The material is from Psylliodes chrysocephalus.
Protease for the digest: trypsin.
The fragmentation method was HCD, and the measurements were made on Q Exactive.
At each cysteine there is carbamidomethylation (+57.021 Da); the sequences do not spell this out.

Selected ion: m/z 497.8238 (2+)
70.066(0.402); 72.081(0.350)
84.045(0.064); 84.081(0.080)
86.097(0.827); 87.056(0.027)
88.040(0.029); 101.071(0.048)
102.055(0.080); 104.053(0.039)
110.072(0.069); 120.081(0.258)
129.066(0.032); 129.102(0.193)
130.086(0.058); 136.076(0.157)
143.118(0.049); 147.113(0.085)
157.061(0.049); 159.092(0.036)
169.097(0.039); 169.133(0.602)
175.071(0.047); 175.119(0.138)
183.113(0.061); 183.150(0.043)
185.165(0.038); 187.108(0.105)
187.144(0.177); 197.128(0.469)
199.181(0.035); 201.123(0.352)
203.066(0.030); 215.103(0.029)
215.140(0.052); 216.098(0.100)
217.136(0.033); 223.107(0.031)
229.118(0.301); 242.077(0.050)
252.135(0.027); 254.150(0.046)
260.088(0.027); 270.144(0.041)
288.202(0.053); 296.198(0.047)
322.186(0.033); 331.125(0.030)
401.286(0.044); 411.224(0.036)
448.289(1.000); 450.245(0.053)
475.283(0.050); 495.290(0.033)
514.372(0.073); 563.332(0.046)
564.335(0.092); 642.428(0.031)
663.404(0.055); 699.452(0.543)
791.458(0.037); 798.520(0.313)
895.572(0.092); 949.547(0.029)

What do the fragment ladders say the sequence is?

The uncharged mass of the precursor at m/z 497.8238 (2+) is 993.633 Da.

y ladder as read from the C-terminus, with water plus a proton (19.018) as the base:
y1 175.119: +156.101 = R
y2 288.202: +113.083 = L/I
y3 401.286: +113.084 = L/I
y4 514.372: +113.086 = L/I
y5 642.428: +128.056 = Q
y6 699.452: +57.024 = G
y7 798.520: +99.068 = V
y8 895.572: +97.052 = P
From the last y ion to the whole peptide (MH+): 99.07 = V

b series | from N-terminus | start H+ (1.007):
b2 197.128: +196.121 = a gap consistent with P + V
b3 296.198: +99.070 = V

The matching sequence is VPVGQLLLR, which has a calculated mass of 993.634 Da. The mass differences alone cannot distinguish L from I.

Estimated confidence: very high
Fragment assignments:
mz,ion
70.066,imm. P
72.081,imm. V
84.045,imm. Q-NH3
86.097,imm. L/I
101.071,imm. Q
169.133,a2
175.119,y1
197.128,b2
254.150,int(PVG)
288.202,y2
296.198,b3
401.286,y3
448.289,y8++
495.290,int(PVGQL)
514.372,y4
642.428,y5
699.452,y6
798.520,y7
895.572,y8